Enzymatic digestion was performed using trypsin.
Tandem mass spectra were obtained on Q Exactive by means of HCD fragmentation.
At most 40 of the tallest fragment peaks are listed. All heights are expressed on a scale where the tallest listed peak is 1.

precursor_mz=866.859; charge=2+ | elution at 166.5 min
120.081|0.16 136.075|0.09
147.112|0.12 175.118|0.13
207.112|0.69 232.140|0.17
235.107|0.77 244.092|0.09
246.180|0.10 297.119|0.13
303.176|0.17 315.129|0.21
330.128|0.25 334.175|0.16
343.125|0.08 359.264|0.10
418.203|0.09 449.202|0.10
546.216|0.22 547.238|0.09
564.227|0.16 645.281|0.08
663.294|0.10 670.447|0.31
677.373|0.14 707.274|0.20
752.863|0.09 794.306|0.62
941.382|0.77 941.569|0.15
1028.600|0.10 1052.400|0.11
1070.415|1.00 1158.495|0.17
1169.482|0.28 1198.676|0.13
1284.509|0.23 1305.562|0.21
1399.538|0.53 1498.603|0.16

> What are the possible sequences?
SFVDDVEFSC(cam)EDAGR
Match confidence: very strong

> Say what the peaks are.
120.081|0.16[imm(F)] 136.075|0.09[?]
147.112|0.12[?] 175.118|0.13[y1+]
207.112|0.69[a2+] 232.140|0.17[y2+]
235.107|0.77[b2+] 244.092|0.09[internal DAG]
246.180|0.10[?] 297.119|0.13[?]
303.176|0.17[y3+] 315.129|0.21[?]
330.128|0.25[internal VDD] 334.175|0.16[b3+]
343.125|0.08[?] 359.264|0.10[?]
418.203|0.09[y4+] 449.202|0.10[b4+]
546.216|0.22[b5-H2O+] 547.238|0.09[?]
564.227|0.16[b5+] 645.281|0.08[b6-H2O+]
663.294|0.10[b6+] 670.447|0.31[?]
677.373|0.14[?] 707.274|0.20[y6+]
752.863|0.09[?] 794.306|0.62[y7+]
941.382|0.77[y8+] 941.569|0.15[?]
1028.600|0.10[?] 1052.400|0.11[y9-H2O+]
1070.415|1.00[y9+] 1158.495|0.17[?]
1169.482|0.28[y10+] 1198.676|0.13[?]
1284.509|0.23[y11+] 1305.562|0.21[?]
1399.538|0.53[y12+] 1498.603|0.16[y13+]